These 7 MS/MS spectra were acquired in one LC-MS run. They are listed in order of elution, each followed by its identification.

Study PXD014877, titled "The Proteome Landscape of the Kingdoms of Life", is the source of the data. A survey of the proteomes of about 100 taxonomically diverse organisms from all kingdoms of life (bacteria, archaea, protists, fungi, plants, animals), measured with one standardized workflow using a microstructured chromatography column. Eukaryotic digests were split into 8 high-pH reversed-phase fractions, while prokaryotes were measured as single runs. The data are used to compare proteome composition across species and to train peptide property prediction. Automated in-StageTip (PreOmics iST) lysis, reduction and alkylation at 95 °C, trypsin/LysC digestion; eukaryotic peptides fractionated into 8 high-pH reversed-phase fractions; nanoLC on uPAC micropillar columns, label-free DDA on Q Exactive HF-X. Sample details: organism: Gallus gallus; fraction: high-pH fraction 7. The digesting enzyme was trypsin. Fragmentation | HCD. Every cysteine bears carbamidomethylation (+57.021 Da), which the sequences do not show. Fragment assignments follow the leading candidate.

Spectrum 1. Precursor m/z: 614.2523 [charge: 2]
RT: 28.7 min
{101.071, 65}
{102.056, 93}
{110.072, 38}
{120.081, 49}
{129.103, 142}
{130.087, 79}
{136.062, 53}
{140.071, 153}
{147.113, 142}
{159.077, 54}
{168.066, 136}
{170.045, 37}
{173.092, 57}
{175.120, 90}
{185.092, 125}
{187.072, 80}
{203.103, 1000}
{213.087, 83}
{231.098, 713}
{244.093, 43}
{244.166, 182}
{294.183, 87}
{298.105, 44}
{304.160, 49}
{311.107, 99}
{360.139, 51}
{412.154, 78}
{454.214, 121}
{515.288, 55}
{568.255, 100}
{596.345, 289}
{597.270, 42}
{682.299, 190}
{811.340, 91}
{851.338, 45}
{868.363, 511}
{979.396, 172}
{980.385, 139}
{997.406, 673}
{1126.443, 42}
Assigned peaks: 147.113 -> y_1, 294.183 -> y_2, 454.214 -> y_3, 568.255 -> y_4, 682.299 -> y_5, 811.340 -> y_6, 868.363 -> y_7, 997.406 -> y_8, 1126.443 -> y_9, 231.098 -> b_2, 360.139 -> b_3, 129.103 -> y_1-H2O, 130.087 -> y_1-NH3, 851.338 -> y_7-NH3, 979.396 -> y_8-H2O, 980.385 -> y_8-NH3, 213.087 -> b_2-H2O, 203.103 -> a_2, 159.077 -> int(EG-CO), 187.072 -> int(EG), 244.093 -> int(EN), 102.056 -> immonium E, 120.081 -> immonium F
Leading candidate: TEEGENNCFK (0.99)
Calculated monoisotopic mass: 1226.4874 Da
Precursor mass error: +2.2 ppm
Protein: SLAIN motif-containing protein-like (LOC100859468, A0A8V0YHX2)

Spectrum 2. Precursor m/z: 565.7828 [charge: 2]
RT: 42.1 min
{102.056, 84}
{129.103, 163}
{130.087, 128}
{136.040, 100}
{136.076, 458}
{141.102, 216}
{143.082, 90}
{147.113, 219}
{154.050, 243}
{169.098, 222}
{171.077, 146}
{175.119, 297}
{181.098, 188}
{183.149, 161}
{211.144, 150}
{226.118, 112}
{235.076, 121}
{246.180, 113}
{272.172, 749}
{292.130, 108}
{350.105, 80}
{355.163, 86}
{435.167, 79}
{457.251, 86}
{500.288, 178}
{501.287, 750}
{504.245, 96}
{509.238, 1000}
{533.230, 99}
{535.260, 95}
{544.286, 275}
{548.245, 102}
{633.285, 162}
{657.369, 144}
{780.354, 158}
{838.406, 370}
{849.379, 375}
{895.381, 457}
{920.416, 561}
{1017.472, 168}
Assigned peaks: 147.113 -> y_1, 246.180 -> y_2, 535.260 -> y_4, 849.379 -> y_7, 920.416 -> y_8, 1017.472 -> y_9, 509.238 -> y_9 2+, 211.144 -> b_2, 129.103 -> y_1-H2O, 130.087 -> y_1-NH3, 183.149 -> a_2, 226.118 -> int(PAG), 102.056 -> immonium E
Leading candidate: LPAGQECEVK (0.90)
Calculated monoisotopic mass: 1129.5438 Da
Precursor mass error: +6.4 ppm
Protein: Putative glutathione-specific gamma-glutamylcyclotransferase 2 (chac2, Q5ZI66)

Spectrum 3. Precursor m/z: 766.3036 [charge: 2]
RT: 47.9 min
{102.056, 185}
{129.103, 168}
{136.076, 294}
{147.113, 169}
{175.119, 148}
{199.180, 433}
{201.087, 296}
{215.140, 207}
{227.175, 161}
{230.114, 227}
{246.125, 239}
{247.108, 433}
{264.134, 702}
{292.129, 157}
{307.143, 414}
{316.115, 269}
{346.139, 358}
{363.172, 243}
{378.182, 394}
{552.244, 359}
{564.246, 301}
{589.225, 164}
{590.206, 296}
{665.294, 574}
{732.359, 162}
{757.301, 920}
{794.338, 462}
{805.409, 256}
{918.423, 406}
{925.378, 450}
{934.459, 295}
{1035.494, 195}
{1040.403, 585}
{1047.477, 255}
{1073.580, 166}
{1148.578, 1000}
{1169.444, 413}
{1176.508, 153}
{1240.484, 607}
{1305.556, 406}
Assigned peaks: 147.113 -> y_1, 307.143 -> y_2, 378.182 -> y_3, 564.246 -> y_5, 665.294 -> y_6, 794.338 -> y_7, 925.378 -> y_8, 1040.403 -> y_9, 1169.444 -> y_10, 1240.484 -> y_11, 292.129 -> b_2, 363.172 -> b_3, 129.103 -> y_1-H2O, 346.139 -> b_3-NH3, 589.225 -> b_5-H2O, 590.206 -> b_5-NH3, 264.134 -> a_2, 757.301 -> parent-H2O 2+, 201.087 -> int(AE), 316.115 -> int(AED), 102.056 -> immonium E, 136.076 -> immonium Y
Leading candidate: QYAEDMETGEACK (0.99)
Calculated monoisotopic mass: 1530.5967 Da
Precursor mass error: -2.6 ppm
Protein: Lysine-specific demethylase 4A (KDM4A, E1C6D5)
Another precursor seems to contribute: LIEEEGEEQQATR (2+, m/z 766.37): 175.119 -> y_1, 227.175 -> b_2, 918.423 -> y_8, 1047.477 -> y_9, 1176.508 -> y_10, 1305.556 -> y_11

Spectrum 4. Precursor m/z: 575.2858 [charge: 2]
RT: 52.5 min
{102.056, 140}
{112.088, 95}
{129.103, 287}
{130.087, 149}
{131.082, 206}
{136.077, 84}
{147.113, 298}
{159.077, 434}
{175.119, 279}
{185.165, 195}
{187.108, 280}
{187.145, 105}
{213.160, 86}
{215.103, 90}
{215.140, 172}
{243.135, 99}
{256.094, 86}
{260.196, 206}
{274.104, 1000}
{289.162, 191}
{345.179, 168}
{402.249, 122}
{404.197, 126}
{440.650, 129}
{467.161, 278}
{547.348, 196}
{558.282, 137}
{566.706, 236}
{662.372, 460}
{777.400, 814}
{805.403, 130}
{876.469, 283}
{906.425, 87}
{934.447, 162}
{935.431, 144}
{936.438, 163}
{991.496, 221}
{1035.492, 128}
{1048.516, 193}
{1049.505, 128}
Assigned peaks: 147.113 -> y_1, 260.196 -> y_2, 547.348 -> y_5, 662.372 -> y_6, 777.400 -> y_7, 876.469 -> y_8, 991.496 -> y_9, 1048.516 -> y_10, 159.077 -> b_2, 274.104 -> b_3, 129.103 -> y_1-H2O, 130.087 -> y_1-NH3, 256.094 -> b_3-H2O, 131.082 -> a_2, 185.165 -> int(VL-CO), 187.108 -> int(DV-CO), 213.160 -> int(VL), 215.103 -> int(DV)
Leading candidate: TGDVDDSTVLK (0.99)
Calculated monoisotopic mass: 1148.5561 Da
Precursor mass error: +0.8 ppm
Protein: FAS-associated factor 1 (FAF1, A0A1D5NY89)

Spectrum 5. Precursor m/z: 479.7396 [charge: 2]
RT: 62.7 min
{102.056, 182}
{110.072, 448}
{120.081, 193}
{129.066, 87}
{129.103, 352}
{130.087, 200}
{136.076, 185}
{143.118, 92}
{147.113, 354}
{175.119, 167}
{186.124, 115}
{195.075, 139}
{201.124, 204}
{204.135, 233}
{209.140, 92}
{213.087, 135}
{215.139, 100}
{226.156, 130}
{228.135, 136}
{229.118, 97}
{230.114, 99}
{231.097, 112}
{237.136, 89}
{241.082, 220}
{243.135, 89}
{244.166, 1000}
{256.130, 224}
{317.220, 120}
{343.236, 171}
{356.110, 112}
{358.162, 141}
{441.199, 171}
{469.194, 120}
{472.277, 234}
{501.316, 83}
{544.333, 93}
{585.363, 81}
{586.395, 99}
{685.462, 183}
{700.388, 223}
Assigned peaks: 147.113 -> y_1, 244.166 -> y_2, 343.236 -> y_3, 472.277 -> y_4, 585.363 -> y_5, 700.388 -> y_6, 129.103 -> y_1-H2O, 130.087 -> y_1-NH3, 226.156 -> y_2-H2O, 241.082 -> b_2-H2O, 356.110 -> b_3-H2O, 469.194 -> b_4-H2O, 102.056 -> a_1, 231.097 -> a_2, 201.124 -> int(DI-CO), 215.139 -> int(IE-CO), 229.118 -> int(DI), 243.135 -> int(IE), 358.162 -> int(EDI)
Leading candidate: EEDIEVPK (0.99)
Calculated monoisotopic mass: 957.4655 Da
Precursor mass error: -0.9 ppm

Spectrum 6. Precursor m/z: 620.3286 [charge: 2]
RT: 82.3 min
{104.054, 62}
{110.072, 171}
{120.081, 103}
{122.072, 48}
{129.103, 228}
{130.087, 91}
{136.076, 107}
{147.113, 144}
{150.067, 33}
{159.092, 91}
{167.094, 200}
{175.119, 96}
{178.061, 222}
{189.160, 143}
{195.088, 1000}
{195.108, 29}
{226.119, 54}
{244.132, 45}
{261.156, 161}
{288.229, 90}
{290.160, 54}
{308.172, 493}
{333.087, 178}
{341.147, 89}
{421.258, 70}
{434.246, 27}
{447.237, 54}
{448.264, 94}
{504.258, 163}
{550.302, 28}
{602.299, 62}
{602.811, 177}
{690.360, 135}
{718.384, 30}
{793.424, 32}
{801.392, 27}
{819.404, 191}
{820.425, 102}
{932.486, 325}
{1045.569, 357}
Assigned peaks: 147.113 -> y_1, 261.156 -> y_2, 447.237 -> y_3, 504.258 -> y_4, 690.360 -> y_6, 819.404 -> y_7, 932.486 -> y_8, 1045.569 -> y_9, 195.088 -> b_2, 308.172 -> b_3, 421.258 -> b_4, 550.302 -> b_5, 793.424 -> b_8, 129.103 -> y_1-H2O, 130.087 -> y_1-NH3, 244.132 -> y_2-NH3, 801.392 -> y_7-H2O, 290.160 -> b_3-H2O, 718.384 -> b_7-H2O, 167.094 -> a_2, 110.072 -> immonium H, 159.092 -> immonium W
Leading candidate: GHLIESVGWNK (0.99)
Calculated monoisotopic mass: 1238.6408 Da
Precursor mass error: +1.5 ppm
Protein: Vacuolar protein sorting-associated protein 18 homolog (VPS18, A0A8V0ZV73)

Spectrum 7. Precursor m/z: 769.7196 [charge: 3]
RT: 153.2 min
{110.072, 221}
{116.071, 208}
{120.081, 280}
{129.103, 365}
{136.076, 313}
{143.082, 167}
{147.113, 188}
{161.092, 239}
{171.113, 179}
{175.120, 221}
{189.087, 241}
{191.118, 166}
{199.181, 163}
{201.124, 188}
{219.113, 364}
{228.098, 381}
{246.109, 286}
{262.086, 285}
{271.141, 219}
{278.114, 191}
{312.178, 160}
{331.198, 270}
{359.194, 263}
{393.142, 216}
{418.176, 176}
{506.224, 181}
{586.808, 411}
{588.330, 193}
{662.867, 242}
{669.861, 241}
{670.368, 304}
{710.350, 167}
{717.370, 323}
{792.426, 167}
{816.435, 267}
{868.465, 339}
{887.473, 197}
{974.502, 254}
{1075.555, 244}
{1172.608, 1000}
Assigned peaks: 175.120 -> y_1, 312.178 -> y_2, 588.330 -> y_4, 717.370 -> y_5, 816.435 -> y_6, 887.473 -> y_7, 974.502 -> y_8, 1075.555 -> y_9, 1172.608 -> y_10, 586.808 -> y_10 2+, 271.141 -> b_3, 418.176 -> b_4, 129.103 -> a_2, 161.092 -> int(TS-CO), 171.113 -> int(AV), 189.087 -> int(TS), 262.086 -> int(NM[+15.9949]), 278.114 -> int(NY), 359.194 -> int(TSAV), 393.142 -> int(NYD), 506.224 -> int(INYD), 110.072 -> immonium H, 136.076 -> immonium Y
Leading candidate: GVNM[+15.9949]VINYDLPTSAVEYIHR (0.99)
Calculated monoisotopic mass: 2306.1365 Da
Precursor mass error: +0.2 ppm
Protein: Probable ATP-dependent RNA helicase DDX52 (DDX52, Q5F3Y6)